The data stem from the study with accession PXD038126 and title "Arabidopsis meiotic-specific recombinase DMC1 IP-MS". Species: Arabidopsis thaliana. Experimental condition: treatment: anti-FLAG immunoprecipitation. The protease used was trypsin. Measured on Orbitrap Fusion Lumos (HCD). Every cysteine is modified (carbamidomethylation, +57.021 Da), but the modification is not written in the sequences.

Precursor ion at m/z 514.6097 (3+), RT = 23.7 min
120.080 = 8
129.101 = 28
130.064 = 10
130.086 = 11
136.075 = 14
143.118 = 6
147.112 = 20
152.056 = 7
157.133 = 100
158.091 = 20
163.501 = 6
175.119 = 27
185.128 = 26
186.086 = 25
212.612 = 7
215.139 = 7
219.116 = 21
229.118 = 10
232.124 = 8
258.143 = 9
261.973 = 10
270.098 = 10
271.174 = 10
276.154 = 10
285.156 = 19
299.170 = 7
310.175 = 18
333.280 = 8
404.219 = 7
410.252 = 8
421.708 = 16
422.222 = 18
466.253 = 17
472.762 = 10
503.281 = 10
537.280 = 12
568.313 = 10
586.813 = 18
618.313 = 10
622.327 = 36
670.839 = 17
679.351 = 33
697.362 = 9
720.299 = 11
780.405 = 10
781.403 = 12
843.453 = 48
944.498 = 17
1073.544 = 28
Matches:
1. ALNAVETPKDVQEK - very strong, 99%
Modifications: none; Chemical formula: C66H112N18O24; Error: -1.6 ppm; Matched intensity: 66%
Peak identities: {"y1-H2O": 129.101, "y1-NH3": 130.086, "y1": 147.112, "a2": 157.133, "internal NA-CO": 158.091, "b2": 185.128, "internal NA": 186.086, "internal VE": 229.118, "y2-H2O": 258.143, "a3": 271.174, "y2": 276.154, "internal NAV": 285.156, "b3": 299.170, "y3": 404.219, "y8²⁺": 472.762, "y4": 503.281, "y9²⁺": 537.280, "y10²⁺": 586.813, "y5": 618.313, "y11²⁺": 622.327, "y12-NH3²⁺": 670.839, "y12²⁺": 679.351, "y7": 843.453, "y8": 944.498, "y9": 1073.544}